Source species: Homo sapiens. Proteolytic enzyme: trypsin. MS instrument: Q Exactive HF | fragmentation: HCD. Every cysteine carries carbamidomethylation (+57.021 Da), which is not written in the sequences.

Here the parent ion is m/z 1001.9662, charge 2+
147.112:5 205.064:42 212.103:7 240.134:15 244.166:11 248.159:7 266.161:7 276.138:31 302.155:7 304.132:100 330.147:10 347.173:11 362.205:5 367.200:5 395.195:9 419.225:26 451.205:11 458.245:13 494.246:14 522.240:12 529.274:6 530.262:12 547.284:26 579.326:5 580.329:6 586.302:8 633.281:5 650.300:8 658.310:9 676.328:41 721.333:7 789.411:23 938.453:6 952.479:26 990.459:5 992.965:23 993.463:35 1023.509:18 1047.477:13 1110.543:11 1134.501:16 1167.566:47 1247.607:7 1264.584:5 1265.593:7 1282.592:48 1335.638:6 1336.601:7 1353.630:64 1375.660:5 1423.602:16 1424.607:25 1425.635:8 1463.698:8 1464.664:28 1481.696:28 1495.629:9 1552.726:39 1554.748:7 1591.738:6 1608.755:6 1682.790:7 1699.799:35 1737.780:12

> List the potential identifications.
1) M(+15.99)GVFAQADGSAYIEQGNTK - 99%

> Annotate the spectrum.
147.112 -> y1, 205.064 -> b2, 240.134 -> b3-CH4SO, 248.159 -> y2, 276.138 -> a3, 304.132 -> b3, 347.173 -> internal-FAQ, 362.205 -> y3, 419.225 -> y4, 451.205 -> b4, 494.246 -> a5, 522.240 -> b5, 529.274 -> y5-H2O, 530.262 -> y5-NH3, 547.284 -> y5, 586.302 -> b6-CH4SO, 650.300 -> b6, 658.310 -> y6-H2O, 676.328 -> y6, 721.333 -> b7, 789.411 -> y7, 952.479 -> y8, 992.965 -> precursor-H2O²⁺, 993.463 -> precursor-NH3²⁺, 1023.509 -> y9, 1110.543 -> y10, 1167.566 -> y11, 1264.584 -> y12-H2O, 1265.593 -> y12-H2O isotope, 1282.592 -> y12, 1336.601 -> y13-NH3, 1353.630 -> y13, 1464.664 -> y14-NH3, 1481.696 -> y14, 1552.726 -> y15, 1699.799 -> y16

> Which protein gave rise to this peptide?
Exosome complex component RRP41 (EXOSC4, Q9NPD3), residues 29 to 47.

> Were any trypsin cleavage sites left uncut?
Count: 0.

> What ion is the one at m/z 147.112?
The m/z 147.112 peak is y1, meaning the last residue (K), charge 1+.

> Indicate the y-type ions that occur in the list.
y1, y2, y3, y4, y5, y6, y7, y8, y9, y10, y11, y12, y13, y14, y15 and y16.